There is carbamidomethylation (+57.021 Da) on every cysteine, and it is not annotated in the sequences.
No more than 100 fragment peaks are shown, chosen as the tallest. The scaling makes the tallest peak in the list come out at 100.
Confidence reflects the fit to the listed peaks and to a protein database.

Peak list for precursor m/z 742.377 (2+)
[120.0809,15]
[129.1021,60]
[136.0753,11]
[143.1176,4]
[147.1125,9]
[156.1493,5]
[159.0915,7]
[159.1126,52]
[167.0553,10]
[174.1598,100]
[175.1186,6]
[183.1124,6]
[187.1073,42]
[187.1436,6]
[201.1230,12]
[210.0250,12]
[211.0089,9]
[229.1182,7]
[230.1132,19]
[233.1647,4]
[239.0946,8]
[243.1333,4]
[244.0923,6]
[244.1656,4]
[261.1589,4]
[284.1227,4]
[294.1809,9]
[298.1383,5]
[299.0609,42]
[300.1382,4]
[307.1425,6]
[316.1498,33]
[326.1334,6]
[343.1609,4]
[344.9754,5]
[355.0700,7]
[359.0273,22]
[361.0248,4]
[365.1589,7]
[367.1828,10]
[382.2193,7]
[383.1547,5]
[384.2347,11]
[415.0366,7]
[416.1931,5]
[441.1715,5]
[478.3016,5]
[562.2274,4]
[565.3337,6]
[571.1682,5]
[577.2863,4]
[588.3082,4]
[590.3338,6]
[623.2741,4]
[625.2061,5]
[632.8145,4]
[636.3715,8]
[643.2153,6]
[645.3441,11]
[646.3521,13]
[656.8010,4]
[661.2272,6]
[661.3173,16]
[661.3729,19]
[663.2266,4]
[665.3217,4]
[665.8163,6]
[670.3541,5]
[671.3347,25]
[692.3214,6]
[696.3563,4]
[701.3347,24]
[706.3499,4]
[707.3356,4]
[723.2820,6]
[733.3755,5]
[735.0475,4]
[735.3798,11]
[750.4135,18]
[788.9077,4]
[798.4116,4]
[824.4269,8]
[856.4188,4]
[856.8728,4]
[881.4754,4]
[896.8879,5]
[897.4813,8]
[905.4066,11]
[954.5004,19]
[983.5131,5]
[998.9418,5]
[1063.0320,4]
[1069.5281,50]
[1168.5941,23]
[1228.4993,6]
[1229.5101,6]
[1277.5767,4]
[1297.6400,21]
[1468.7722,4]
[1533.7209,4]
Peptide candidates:
- SVEVDGFNASALFK (confident)
Mods: none
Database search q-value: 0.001
Measured neutral mass: 1482.739 Da
Identified fragments: imm(F) (120.0809), y(1)-H2O (129.1021), y(1) (147.1125), a(2) (159.1126), b(2) (187.1073), internal ASA (230.1132), y(2) (294.1809), b(3)-H2O (298.1383), b(3) (316.1498), y(4) (478.3016), y(5) (565.3337), y(6) (636.3715), precursor-H2O^2 (733.3755), y(7) (750.4135), y(8) (897.4813), y(9) (954.5004), y(10) (1069.5281), y(11) (1168.5941), y(12) (1297.6400)

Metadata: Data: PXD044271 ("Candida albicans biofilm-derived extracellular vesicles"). Species: Candida albicans. Sample conditions: strain: SC5314; material: biofilm-derived extracellular vesicles; medium: RPMI 1640 with HEPES; time: 48 h biofilm growth. Digestion: trypsin. Measured on Q Exactive HF.